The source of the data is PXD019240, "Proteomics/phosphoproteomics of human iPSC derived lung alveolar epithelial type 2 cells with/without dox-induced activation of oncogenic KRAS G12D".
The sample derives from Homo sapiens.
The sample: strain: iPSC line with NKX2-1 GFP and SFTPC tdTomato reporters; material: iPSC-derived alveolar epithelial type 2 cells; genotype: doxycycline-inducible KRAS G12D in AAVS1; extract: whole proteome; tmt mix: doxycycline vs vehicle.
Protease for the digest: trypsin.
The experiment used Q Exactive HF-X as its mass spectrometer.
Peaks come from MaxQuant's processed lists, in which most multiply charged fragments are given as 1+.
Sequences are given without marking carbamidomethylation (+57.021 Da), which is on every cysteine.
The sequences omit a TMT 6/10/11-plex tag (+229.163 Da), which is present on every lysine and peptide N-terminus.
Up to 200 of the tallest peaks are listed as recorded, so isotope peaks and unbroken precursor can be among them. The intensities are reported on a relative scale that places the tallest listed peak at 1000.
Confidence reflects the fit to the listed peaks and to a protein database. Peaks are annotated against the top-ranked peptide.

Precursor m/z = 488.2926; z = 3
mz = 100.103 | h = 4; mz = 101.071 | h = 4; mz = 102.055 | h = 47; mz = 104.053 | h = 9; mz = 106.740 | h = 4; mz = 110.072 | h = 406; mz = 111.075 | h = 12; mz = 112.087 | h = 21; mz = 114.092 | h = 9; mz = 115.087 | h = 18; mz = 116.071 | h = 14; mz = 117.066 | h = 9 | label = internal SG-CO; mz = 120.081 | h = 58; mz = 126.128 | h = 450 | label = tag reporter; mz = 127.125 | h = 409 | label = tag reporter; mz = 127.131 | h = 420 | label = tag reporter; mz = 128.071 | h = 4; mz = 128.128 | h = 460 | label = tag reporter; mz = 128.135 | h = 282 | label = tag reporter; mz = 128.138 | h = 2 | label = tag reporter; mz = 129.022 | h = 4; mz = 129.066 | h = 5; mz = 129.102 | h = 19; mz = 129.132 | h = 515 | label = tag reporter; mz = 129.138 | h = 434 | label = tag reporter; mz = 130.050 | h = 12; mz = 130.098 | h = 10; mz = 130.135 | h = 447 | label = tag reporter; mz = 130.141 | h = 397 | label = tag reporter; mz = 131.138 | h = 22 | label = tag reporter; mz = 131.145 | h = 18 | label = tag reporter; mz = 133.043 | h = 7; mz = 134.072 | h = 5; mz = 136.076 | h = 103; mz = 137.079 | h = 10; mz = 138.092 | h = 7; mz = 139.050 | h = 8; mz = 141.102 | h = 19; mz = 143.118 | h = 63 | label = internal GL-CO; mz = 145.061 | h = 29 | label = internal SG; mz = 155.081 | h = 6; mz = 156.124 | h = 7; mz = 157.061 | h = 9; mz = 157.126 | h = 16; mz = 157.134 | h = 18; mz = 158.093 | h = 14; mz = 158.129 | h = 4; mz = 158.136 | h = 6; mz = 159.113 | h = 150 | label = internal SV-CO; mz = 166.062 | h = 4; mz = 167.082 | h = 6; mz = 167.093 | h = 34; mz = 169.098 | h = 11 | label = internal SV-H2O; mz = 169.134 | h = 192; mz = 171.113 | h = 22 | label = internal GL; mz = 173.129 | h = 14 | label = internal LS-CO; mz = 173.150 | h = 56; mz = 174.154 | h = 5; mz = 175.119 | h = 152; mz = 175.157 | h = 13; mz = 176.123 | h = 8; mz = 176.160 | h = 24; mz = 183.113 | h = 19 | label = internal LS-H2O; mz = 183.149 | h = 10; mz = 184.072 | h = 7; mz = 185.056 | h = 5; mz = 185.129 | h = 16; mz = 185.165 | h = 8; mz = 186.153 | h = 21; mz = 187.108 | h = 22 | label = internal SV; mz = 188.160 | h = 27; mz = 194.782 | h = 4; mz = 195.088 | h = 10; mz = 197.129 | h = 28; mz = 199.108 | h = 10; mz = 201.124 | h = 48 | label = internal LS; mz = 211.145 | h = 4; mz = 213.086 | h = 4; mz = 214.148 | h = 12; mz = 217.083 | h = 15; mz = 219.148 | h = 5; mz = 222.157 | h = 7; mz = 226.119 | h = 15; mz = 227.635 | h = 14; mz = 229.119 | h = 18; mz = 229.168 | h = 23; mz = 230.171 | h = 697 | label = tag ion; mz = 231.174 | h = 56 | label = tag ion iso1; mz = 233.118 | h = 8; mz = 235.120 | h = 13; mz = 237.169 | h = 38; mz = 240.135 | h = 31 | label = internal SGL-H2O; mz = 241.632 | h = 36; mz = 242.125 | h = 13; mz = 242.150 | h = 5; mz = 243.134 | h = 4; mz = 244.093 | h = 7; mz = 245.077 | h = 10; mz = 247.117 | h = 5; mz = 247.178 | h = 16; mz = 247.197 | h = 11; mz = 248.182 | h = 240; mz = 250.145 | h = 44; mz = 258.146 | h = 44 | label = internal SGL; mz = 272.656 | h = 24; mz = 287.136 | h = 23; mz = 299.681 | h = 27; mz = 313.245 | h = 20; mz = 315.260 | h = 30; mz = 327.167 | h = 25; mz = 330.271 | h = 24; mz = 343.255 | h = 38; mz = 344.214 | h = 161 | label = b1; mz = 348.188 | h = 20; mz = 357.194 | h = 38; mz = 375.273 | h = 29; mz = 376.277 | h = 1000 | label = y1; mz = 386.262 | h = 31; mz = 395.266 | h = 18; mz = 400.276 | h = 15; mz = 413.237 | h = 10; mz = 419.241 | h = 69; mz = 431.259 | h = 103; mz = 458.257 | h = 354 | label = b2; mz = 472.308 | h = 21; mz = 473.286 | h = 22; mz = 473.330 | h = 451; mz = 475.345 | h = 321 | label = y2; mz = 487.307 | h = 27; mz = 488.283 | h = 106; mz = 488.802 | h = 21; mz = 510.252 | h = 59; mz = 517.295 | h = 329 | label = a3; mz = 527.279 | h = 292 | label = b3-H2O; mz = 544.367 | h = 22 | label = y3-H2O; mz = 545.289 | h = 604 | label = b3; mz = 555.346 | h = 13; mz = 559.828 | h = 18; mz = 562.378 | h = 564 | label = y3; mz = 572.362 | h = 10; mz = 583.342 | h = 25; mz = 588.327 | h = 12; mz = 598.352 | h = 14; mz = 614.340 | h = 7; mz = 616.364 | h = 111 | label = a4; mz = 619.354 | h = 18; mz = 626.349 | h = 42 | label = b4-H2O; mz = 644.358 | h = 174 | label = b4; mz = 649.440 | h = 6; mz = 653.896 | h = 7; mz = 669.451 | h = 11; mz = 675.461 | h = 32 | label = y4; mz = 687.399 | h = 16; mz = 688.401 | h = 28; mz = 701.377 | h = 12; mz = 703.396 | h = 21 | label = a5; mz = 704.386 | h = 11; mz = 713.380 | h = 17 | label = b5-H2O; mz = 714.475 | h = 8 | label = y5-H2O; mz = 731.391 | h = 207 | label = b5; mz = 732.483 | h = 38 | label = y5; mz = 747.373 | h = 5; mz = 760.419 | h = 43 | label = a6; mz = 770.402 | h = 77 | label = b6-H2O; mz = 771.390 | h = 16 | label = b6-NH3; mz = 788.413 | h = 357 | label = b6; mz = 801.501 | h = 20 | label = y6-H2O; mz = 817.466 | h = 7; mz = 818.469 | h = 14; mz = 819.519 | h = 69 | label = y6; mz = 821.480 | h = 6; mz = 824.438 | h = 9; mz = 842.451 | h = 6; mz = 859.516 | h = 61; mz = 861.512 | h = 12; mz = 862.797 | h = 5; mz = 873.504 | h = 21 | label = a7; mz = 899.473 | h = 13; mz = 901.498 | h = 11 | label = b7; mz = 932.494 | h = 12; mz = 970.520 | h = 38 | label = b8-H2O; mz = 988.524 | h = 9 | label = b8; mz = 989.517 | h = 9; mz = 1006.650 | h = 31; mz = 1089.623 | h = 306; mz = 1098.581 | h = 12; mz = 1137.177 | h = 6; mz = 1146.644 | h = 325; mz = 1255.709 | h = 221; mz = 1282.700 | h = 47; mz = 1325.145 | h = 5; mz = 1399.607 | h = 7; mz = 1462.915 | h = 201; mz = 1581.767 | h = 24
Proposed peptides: {"NNSVSGLSVK": 0.99}
PTMs: only the fixed ones
Formula: C57[13C]8H113N15[15N]2O20
Calculated mass: 1461.8557 Da
Share of listed intensity explained: 67%
Bonds covered: 9 of 9
From protein: Probable ATP-dependent RNA helicase DDX20 (DDX20, Q9UHI6)
Precursor neutral mass: 1461.856 Da
Residues whose order the peaks leave open: none